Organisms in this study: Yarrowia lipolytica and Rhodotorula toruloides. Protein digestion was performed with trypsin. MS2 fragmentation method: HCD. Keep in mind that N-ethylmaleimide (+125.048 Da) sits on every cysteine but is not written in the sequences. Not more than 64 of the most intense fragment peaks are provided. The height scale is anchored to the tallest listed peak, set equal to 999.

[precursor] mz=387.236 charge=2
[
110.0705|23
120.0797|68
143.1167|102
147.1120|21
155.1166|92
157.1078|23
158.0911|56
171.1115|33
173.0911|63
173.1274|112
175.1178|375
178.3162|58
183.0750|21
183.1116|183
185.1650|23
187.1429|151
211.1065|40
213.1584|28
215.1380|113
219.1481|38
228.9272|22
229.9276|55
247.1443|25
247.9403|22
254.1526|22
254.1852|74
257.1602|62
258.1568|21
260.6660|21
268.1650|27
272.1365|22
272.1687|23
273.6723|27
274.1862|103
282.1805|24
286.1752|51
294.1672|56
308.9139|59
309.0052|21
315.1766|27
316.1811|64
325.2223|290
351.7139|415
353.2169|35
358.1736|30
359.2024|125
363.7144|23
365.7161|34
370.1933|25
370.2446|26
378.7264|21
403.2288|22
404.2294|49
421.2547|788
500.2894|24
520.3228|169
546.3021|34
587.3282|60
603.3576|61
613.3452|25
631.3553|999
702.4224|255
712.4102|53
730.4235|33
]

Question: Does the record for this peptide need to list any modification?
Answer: Yes, the peptide bears dehydration on T3.

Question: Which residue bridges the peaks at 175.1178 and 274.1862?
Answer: For a gap of 99.0684, the match is valine (V), with residue mass 99.0684.

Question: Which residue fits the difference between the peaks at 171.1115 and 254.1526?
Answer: The residue mass of threonine (T) with dehydration is 83.0371, which matches the gap of 83.0411.

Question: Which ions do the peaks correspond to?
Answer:
| m/z | ion |
|---|---|
| 120.0797 | immonium F |
| 143.1167 | a2 |
| 155.1166 | VT(-h2o)-CO internal |
| 157.1078 | y1-H2O |
| 158.0911 | y1-NH3 |
| 171.1115 | b2 |
| 175.1178 | y1 |
| 183.1116 | VT(-h2o) internal |
| 219.1481 | VF-CO internal |
| 247.1443 | VF internal |
| 254.1526 | b3 |
| 257.1602 | y2-NH3 |
| 260.6660 | y4++ |
| 274.1862 | y2 |
| 282.1805 | VT(-h2o)V internal |
| 325.2223 | a4 |
| 351.7139 | y6++ |
| 353.2169 | b4 |
| 378.7264 | precursor-NH3++ |
| 404.2294 | y3-NH3 |
| 421.2547 | y3 |
| 500.2894 | b5 |
| 520.3228 | y4 |
| 603.3576 | y5 |
| 702.4224 | y6 |

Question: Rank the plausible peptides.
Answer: AVT(-h2o)VFVR [very likely, 90%]

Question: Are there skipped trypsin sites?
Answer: No missed sites.

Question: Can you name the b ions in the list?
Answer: b2, b3, b4 and b5.